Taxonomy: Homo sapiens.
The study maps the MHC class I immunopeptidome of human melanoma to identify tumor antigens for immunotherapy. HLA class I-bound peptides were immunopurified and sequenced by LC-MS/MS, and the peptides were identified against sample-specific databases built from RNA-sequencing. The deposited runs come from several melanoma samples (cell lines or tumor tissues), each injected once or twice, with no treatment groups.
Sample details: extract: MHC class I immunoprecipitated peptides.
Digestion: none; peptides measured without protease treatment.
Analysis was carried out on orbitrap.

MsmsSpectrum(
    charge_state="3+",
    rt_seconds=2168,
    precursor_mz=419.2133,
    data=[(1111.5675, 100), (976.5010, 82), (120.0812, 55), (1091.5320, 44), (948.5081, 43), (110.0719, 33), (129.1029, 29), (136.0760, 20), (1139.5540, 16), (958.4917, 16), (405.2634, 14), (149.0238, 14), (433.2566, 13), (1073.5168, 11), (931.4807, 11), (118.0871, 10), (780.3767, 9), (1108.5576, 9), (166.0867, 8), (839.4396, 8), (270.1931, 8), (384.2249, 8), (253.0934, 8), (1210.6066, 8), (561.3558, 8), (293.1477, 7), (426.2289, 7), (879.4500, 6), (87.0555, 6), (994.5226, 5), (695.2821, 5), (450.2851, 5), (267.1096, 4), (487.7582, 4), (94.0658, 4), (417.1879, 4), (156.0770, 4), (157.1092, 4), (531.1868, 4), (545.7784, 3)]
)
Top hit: RLYKYDHNF - 0.99
Modified residues: none | Molecular formula: C59H82N16O15 | Calculated mass: 1254.6146 Da | Matched intensity: 53% | Organism: Homo sapiens | Neutral mass: 1254.618 Da
Matched peaks: 87.0555: imm. N | 110.0719: imm. H | 120.0812: imm. F | 136.0760: imm. Y | 166.0867: y_1 | 253.0934: int(DH) | 270.1931: b_2 | 405.2634: a_3 | 417.1879: y_3 | 433.2566: b_3 | 545.7784: b_8++ | 561.3558: b_4 | 695.2821: y_5 | 839.4396: b_6 | 948.5081: a_7 | 958.4917: b_7-H2O | 976.5010: b_7 | 1073.5168: b_8-NH3